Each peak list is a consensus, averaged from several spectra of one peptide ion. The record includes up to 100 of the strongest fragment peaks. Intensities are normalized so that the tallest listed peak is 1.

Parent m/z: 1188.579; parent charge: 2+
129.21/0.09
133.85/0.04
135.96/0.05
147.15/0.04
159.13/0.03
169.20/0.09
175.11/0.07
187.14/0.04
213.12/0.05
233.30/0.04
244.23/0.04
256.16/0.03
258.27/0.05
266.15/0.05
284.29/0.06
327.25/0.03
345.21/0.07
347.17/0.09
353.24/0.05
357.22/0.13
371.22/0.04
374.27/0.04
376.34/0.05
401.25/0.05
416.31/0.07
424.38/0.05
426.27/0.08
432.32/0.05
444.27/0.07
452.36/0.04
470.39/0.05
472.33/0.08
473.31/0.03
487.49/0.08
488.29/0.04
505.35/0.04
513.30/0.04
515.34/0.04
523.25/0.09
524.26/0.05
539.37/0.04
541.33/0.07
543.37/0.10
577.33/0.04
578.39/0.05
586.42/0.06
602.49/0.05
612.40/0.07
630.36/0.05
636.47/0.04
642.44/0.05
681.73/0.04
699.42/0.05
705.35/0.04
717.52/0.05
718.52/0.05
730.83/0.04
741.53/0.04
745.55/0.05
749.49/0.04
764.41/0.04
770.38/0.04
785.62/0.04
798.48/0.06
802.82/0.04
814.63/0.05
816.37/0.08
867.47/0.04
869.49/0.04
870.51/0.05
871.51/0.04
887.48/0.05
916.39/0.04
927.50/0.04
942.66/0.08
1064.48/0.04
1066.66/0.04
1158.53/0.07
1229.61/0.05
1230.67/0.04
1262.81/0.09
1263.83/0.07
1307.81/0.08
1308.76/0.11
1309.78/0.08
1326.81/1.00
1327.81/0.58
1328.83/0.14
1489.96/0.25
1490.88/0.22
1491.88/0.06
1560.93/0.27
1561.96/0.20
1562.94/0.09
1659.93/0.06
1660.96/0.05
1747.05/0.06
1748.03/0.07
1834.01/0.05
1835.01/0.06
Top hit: ADC(+57.02)PVSSVAYPASEQEVVAAVAR (99%)
Mods: carbamidomethylation on C3
Formula: C101H162N28O36S
Calculated mass: 2375.1427 Da
Order taken from the database: A1-D2, A12-E14, E16-V17, V21-A22
What each peak is:
159.13 a_2+
169.20 b_2-H2O+
175.11 y_1+
187.14 b_2+
327.25 y_3-H2O+
345.21 y_3+
347.17 b_3+
426.27 b_4-H2O+
444.27 b_4+
470.39 y_5-NH3+
487.49 y_5+
515.34 a_5+
543.37 b_5+
586.42 y_6+
602.49 a_6+
612.40 b_6-H2O+
630.36 b_6+
699.42 b_7-H2O+
717.52 b_7+
745.55 y_14++
798.48 b_8-H2O+
814.63 y_8+
816.37 b_8+
869.49 b_9-H2O+
887.48 b_9+
942.66 y_9+
1229.61 y_12+
1230.67 y_12+ M+1
1308.76 y_13-H2O+
1309.78 y_13-H2O+ M+1
1326.81 y_13+
1327.81 y_13+ M+1
1489.96 y_14+
1490.88 y_14+ M+1
1560.93 y_15+
1561.96 y_15+ M+1
1659.93 y_16+
1660.96 y_16+ M+1
1747.05 y_17+
1748.03 y_17+ M+1
1834.01 y_18+
1835.01 y_18+ M+1

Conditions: The sample was sourced from Zea mays. Spectra were acquired by HCD fragmentation. MS2 resolution: low (0.5 m/z tolerance).